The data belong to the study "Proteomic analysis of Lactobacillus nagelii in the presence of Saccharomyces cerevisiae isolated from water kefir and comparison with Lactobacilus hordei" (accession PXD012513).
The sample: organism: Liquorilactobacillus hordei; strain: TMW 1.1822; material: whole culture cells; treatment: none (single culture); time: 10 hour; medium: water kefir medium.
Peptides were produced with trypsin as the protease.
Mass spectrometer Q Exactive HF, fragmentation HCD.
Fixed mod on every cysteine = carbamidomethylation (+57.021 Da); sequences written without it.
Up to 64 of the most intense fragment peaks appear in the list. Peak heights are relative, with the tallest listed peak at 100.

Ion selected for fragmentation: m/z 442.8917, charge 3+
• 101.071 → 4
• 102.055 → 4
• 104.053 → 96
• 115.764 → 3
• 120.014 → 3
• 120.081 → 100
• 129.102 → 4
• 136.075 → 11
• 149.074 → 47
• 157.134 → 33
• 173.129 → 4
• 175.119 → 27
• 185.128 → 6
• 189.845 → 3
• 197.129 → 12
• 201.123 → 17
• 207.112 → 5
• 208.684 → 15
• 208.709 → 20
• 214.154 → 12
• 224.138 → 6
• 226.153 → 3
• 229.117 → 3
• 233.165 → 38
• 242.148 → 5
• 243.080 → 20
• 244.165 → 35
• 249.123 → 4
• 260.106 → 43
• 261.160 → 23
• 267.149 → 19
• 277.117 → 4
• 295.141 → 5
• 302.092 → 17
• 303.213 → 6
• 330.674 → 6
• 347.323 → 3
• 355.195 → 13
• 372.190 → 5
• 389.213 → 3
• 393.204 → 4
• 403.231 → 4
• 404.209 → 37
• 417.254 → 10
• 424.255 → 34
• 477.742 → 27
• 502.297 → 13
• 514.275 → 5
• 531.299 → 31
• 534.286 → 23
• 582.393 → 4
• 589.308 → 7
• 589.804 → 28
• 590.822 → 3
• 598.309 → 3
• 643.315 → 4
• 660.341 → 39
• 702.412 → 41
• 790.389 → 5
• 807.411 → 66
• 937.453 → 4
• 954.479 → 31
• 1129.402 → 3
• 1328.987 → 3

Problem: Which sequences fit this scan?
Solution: MQLFFENNKR (prob. 0.99)

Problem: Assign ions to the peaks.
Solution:
101.071 Imm-Q
102.055 Imm-E
104.053 Imm-M
120.081 Imm-F
175.119 y1
214.154 QL-CO internal
233.165 LF-CO internal
242.148 QL internal
243.080 b2-NH3
249.123 FE-CO internal
260.106 b2
261.160 LF internal
267.149 FF-CO internal
277.117 FE internal
295.141 FF internal
303.213 y2
330.674 y5²⁺
404.209 y6²⁺
417.254 y3
477.742 y7²⁺
514.275 y4-NH3
531.299 y4
534.286 y8²⁺
589.308 y9-H2O²⁺
589.804 y9-NH3²⁺
598.309 y9²⁺
643.315 y5-NH3
660.341 y5
790.389 y6-NH3
807.411 y6
937.453 y7-NH3
954.479 y7

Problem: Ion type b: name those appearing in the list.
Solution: b2.

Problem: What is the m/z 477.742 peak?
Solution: The signal at m/z 477.742 corresponds to y7²⁺, namely the last 7 residues (FFENNKR), charge 2+.